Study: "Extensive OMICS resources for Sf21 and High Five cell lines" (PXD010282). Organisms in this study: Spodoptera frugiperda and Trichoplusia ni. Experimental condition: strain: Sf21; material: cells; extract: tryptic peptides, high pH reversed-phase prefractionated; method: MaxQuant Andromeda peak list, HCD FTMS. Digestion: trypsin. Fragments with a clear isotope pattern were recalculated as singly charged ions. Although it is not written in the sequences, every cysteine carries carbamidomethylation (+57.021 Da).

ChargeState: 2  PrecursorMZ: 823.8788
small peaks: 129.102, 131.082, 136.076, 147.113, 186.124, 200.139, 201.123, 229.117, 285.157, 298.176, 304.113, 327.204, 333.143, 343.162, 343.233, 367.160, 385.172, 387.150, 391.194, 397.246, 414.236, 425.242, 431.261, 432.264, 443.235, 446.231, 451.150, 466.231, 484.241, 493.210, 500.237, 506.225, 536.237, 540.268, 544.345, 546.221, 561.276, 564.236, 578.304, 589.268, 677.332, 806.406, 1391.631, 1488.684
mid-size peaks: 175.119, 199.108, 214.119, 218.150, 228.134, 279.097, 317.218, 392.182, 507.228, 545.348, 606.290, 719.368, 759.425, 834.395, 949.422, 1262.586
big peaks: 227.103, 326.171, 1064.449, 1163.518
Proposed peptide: SAPEVVDDDISQTDR
Conf.: 99%
Modified residues: none
Molecular formula: C66H107N19O30
Theoretical neutral mass: 1645.7431 Da
Bonds covered: 11 of 14
Measured neutral mass: 1645.743 Da
Order not fixed by the main ion series: S1-A2, S11-Q12, T13-D14
Marked peaks: 175.12 = y1, 391.19 = y3, 606.29 = y5, 719.37 = y6, 834.40 = y7, 949.42 = y8, 1064.45 = y9, 1163.52 = y10, 1262.59 = y11, 1391.63 = y12, 1488.68 = y13, 385.17 = b4, 484.24 = b5, 367.16 = b4-H2O, 466.23 = b5-H2O, 131.08 = a2, 228.13 = a3, 326.17 = PEV internal, 425.24 = PEVV internal, 540.27 = PEVVD internal